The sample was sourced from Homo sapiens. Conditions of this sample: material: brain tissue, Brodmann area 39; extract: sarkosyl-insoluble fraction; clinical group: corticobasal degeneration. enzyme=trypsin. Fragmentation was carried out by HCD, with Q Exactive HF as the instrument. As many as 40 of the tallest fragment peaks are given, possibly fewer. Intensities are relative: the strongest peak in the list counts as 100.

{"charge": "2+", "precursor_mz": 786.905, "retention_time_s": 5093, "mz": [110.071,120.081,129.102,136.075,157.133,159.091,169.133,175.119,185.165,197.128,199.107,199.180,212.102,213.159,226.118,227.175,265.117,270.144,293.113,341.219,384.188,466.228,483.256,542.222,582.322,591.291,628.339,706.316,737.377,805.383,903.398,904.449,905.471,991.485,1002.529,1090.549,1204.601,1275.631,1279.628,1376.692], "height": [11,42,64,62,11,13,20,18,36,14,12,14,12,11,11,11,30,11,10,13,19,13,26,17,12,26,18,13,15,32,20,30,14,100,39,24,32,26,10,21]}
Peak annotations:
mz,ion
169.13,a2
175.12,y1
197.13,b2
199.11,int. PT
270.14,int. PTA
384.19,int. PTAN
466.23,b5-NH3
483.26,b5
582.32,b6
591.29,y4
706.32,y5
737.38,y13^2
805.38,y6
904.45,y7
991.49,y8
1090.55,y9
1204.60,y10
1275.63,y11
1376.69,y12
Assignment: VPTANVSVVDLT(fo)C(pam)R
Probability correct: 0.90
Intensity explained: 50%; Bond coverage: 11 of 13; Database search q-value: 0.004; Protein match: Glyceraldehyde-3-phosphate dehydrogenase (GAPDH, P04406); Position in protein: 235-248; Taxon: Homo sapiens; Precursor neutral mass: 1571.795 Da; Residues the ladder does not order: L11-C13